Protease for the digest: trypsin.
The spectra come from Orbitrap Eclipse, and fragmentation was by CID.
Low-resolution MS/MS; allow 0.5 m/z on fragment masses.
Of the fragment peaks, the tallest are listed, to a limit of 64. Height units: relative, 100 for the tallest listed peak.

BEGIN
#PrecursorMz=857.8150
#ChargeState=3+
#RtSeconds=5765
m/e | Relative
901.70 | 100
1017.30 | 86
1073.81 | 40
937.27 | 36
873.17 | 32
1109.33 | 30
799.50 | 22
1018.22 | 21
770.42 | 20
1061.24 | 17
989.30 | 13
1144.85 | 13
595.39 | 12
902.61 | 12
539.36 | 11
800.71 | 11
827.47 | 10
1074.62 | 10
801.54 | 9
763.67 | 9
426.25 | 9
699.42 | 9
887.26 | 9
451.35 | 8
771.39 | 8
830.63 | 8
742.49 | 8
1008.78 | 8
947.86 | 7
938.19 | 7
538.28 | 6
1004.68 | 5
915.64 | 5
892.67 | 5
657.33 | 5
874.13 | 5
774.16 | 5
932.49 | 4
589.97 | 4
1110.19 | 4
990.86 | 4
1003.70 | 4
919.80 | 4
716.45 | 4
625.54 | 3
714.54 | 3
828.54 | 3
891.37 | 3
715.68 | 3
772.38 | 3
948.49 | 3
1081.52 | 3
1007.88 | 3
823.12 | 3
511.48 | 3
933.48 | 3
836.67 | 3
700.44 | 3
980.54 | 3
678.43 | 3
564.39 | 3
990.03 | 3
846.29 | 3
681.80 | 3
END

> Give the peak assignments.
451.35 is y1 | 538.28 is y2 | 595.39 is y3 | 742.49 is y4 | 799.50 is y5 | 774.16 is y12(2+) | 873.17 is y14(2+) | 901.70 is y15(2+) | 937.27 is y16(2+) | 1017.30 is y17(2+) | 1073.81 is y18(2+) | 1109.33 is y19(2+) | 1144.85 is y20(2+) | 763.67 is y20(3+) | 426.25 is b5 | 539.36 is b6 | 699.42 is b7 | 770.42 is b8 | 827.47 is b9 | 830.63 is b17(2+) | 887.26 is b18(2+) | 915.64 is b19(2+) | 989.30 is b20(2+) | 1061.24 is b22(2+) | 1008.78 is b21-18(2+) or y17-17(2+) | 700.44 is b7 M+1 | 771.39 is b8 M+1 | 828.54 is b9 M+1

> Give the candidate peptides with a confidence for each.
GLIAAIC(+57.02)AGPTALLAHEIGFGSK(+304.21) (0.99)

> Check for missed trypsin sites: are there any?
None.

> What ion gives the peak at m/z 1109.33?
m/z 1109.33 corresponds to y19(2+), i.e. the last 19 residues (AICAGPTALLAHEIGFGSK), charge 2+.